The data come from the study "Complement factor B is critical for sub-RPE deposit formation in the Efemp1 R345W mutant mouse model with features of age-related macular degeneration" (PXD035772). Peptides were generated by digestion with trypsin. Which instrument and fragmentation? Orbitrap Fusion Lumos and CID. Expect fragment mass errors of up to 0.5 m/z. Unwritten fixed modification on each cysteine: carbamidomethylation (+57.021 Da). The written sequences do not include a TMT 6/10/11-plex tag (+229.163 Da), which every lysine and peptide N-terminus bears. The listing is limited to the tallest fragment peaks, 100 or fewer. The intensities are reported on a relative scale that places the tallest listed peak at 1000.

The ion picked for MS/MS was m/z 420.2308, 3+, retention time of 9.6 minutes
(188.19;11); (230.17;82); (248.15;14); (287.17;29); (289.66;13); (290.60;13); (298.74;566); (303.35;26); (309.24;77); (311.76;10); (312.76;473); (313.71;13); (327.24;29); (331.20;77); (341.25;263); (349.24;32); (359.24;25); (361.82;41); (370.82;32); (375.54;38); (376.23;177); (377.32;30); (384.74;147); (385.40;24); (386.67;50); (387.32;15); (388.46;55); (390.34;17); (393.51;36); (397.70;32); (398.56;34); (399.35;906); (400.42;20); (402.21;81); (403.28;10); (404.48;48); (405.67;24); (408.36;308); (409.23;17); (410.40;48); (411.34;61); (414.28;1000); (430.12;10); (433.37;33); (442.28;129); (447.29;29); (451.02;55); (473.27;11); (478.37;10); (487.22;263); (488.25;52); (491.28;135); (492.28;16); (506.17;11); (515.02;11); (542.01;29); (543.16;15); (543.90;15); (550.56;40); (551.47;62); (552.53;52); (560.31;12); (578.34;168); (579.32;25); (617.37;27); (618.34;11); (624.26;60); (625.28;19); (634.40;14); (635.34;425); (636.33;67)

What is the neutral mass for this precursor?
1257.671 Da, i.e. (m/z − 1.00728) × 3.

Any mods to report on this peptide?
No.

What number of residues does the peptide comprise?
It has 8 residues.

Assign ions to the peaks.
b4++ 312.76
a1+ 331.20
b5++ 341.25
y1+ 376.23
y1+ isotope 377.32
b6++ 384.74
y5++ 386.67
a2+ 402.21
parent-H2O+++ 414.28
b7++ 442.28
b3+ 487.22
b3+ isotope 488.25
y2+ 491.28
y2+ isotope 492.28
y3+ 578.34
y3+ isotope 579.32
b4+ 624.26
b4+ isotope 625.28
y4+ 635.34
y4+ isotope 636.33

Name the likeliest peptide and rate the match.
EAGHGSDK, 99%

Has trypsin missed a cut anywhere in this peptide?
No missed cleavages.

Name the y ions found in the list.
y1, y2, y3, y4 and y5.

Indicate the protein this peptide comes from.
Plasma membrane calcium-transporting ATPase 4 (Atp2b4, Q6Q477), residues 1060 to 1067.